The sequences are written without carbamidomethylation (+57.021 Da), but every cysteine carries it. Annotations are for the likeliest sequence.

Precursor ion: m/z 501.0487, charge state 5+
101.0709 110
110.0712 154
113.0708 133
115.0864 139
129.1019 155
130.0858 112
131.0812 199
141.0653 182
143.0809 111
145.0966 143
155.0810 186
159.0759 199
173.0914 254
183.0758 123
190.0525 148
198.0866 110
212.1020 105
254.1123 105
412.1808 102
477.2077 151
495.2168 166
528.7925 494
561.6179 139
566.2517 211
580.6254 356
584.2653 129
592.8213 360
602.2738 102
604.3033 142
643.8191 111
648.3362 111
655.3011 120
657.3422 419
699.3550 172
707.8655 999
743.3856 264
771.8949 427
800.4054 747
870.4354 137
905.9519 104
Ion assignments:
- 101.0709: immonium Q
- 110.0712: immonium H
- 115.0864: internal AA-CO
- 129.1019: y1-H2O
- 130.0858: y1-NH3
- 131.0812: internal GT-CO
- 141.0653: internal GT-H2O
- 143.0809: internal AA
- 159.0759: internal GT
- 173.0914: a2
- 183.0758: b2-H2O
- 254.1123: b3-H2O
- 412.1808: b5-H2O
- 528.7925: y8^2
- 584.2653: b7-H2O
- 592.8213: y9^2
- 602.2738: b7
- 648.3362: y10-H2O^2
- 655.3011: b8-H2O
- 657.3422: y10^2
- 699.3550: y11-NH3^2
- 707.8655: y11^2
- 743.3856: y12^2
- 771.8949: y13^2
- 800.4054: y14^2
- 870.4354: y16-H2O^2
- 905.9519: y17-H2O^2
Leading candidate: EAAGTTAAAGTGGATEQPPRHREHK
Reliability: fairly high, 90%
Chemical formula: C102H165N37O37
Calculated monoisotopic mass: 2500.2167 Da
Precursor error: -3.8 ppm
Matched intensity: 76%
From protein: U4/U6.U5 tri-snRNP-associated protein 1 (SART1, O43290)
Location: 12-36
Measured neutral mass: 2500.207 Da
Order not fixed by the main ion series: E1-A7, A8-T11, P18-K25

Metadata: The sample under study is from Homo sapiens. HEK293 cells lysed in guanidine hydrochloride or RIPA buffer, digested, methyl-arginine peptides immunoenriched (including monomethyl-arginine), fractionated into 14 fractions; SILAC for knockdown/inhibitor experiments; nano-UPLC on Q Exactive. Experimental condition: strain: HEK293; material: cells; extract: total proteome; method: SILAC labelling; fraction: 10. Digestion was done with trypsin. Acquired with HCD fragmentation.